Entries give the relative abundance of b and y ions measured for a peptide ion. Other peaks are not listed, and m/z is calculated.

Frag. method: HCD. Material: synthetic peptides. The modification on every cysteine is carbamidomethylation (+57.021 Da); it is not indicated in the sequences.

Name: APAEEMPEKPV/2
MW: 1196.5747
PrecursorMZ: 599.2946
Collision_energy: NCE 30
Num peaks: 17
118.086 2 y1
169.097 19 b2
215.139 100 y2
240.134 9 b3
343.234 8 y3
369.177 9 b4
498.219 7 b5
540.755 4 b10++
563.776 31 y10++
569.329 20 y5
629.260 16 b6
700.370 9 y6
829.412 6 y7
855.355 6 b8
958.455 8 y8
983.450 9 b9
1029.492 13 y9

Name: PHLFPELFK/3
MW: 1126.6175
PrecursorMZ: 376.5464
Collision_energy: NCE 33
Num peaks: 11
147.113 20 y1
204.136 1 y3++
235.119 100 b2
294.181 26 y2
317.184 13 y5++
348.203 29 b3
407.265 14 y3
495.271 18 b4
536.308 10 y4
633.361 10 y5
721.367 2 b6

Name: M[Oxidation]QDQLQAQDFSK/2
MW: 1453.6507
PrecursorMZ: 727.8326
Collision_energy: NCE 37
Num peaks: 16
147.113 36 y1
234.145 85 y2
276.101 66 b2
381.213 78 y3
391.128 50 b3
496.240 76 y4
519.187 36 b4
624.299 36 y5
632.271 13 b5
695.336 100 y6
760.329 3 b6
823.394 31 y7
831.367 2 b7
936.479 32 y8
1064.537 10 y9
1179.564 17 y10

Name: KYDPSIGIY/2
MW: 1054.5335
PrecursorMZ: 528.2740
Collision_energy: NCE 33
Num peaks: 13
182.081 100 y1
292.166 2 b2
295.165 7 y2
296.142 1 b5++
352.187 1 y3
352.684 2 b6++
381.195 4 b7++
407.193 22 b3
591.277 23 b5
649.356 3 y6
704.361 15 b6
761.383 86 b7
874.467 36 b8